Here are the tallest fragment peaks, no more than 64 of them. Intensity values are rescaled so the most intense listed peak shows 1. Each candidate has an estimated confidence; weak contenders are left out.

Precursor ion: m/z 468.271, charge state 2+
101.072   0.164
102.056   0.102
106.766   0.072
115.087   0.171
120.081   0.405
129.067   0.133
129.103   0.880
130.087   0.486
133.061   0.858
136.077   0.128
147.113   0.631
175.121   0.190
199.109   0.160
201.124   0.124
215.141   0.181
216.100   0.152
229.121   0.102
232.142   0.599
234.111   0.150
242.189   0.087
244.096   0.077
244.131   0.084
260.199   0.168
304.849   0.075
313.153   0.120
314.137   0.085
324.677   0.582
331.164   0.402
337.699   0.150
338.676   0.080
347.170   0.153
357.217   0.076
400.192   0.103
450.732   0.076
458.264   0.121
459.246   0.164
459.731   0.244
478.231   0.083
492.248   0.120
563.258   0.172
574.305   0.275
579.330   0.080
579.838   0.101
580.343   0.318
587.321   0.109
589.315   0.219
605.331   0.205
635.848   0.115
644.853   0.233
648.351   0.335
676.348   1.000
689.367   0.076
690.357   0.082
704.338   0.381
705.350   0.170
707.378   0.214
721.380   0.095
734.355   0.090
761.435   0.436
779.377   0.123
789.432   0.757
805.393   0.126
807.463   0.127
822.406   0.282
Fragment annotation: 676.348 (b6) | 129.103 (y1-H2O) | 789.432 (b7) | 147.113 (y1) | 130.087 (y1-NH3) | 761.435 (a7) | 648.351 (a6) | 563.258 (b5) | 260.199 (y2) | 101.072 (a2) | 216.100 (a3) | 129.067 (b2) | 136.077 (immonium Y) | 807.463 (y6) | 400.192 (b4) | 242.189 (y2-H2O) | 338.676 (b6²⁺) | 244.096 (b3)
Hits:
1. GADRYLLK - 0.99
Elemental formula: C42H70N12O12; Theoretical neutral mass: 934.5236 Da; Precursor neutral mass: 934.527 Da; Order taken from the database: G1-A2

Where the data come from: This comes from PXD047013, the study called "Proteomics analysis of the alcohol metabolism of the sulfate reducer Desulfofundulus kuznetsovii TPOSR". The sample material stems from Desulfofundulus sp. TPOSR. Recorded for this sample: strain: TPOSR (DSM 110707); genome: GCF_011393055.1; material: cells; treatment: methanol (20 mM) as electron donor; time: mid-exponential phase. Protease used: trypsin. The instrument was Orbitrap Exploris 480, and the fragmentation method was HCD.